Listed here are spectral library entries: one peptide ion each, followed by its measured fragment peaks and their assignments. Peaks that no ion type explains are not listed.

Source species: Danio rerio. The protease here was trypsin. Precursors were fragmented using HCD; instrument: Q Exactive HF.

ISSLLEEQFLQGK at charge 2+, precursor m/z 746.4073
978.480 (100)[y8]  270.144 (81)[b3-H2O]
1091.565 (61)[y9]  849.445 (60)[y7]
204.134 (58)[y2]  173.128 (48)[a2]
332.192 (40)[y3]  1291.678 (32)[y11]
401.237 (30)[b4]  445.276 (30)[y4]
201.124 (28)[b2]  383.229 (28)[b4-H2O]
720.401 (27)[y6]  832.420 (27)[y7-NH3]
592.340 (20)[y5]  243.134 (19)[int(LE)]
288.156 (18)[b3]  315.168 (15)[y3-NH3]
Chance of being right: 99%

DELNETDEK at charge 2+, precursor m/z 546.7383
245.078 (100)[b2]  217.082 (85)[a2]
735.315 (79)[y6]  848.401 (73)[y7]
492.230 (24)[y4]  621.275 (17)[y5]
718.288 (17)[y6-NH3]  276.156 (17)[y2]
391.183 (12)[y3]  258.146 (11)[y2-H2O]
Chance of being right: 99%

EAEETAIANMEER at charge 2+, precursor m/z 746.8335
749.325 (100)[y6]  862.406 (77)[y7]
933.447 (58)[y8]  1034.496 (57)[y9]
678.291 (31)[y5]  312.120 (20)[b3-H2O]
201.087 (19)[b2]  183.076 (16)[b2-H2O]
1163.534 (16)[y10]  304.163 (16)[y2]
330.130 (16)[b3]  241.082 (15)[int(EE-H2O)]
259.094 (14)[int(EE)]  564.242 (14)[y4]
173.093 (13)[a2]  542.208 (12)[b5-H2O]
613.249 (11)[b6-H2O]  1292.561 (11)[y11]
441.166 (10)[b4-H2O]  175.119 (9)[y1]
631.257 (9)[b6]  433.203 (6)[y3]
431.178 (6)[a4]  459.168 (5)[b4]
Chance of being right: 99%

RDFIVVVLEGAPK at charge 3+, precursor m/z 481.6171
631.358 (100)[b5]  730.422 (82)[b6]
614.352 (79)[y6]  244.165 (73)[y2]
532.287 (60)[b4]  501.266 (51)[y5]
713.412 (51)[y7]  504.295 (31)[a4]
812.481 (30)[y8]  829.489 (27)[b7]
372.224 (25)[y4]  171.149 (18)[int(VV-CO)]
244.141 (18)[a2]  199.143 (17)[int(VV)]
Chance of being right: 99%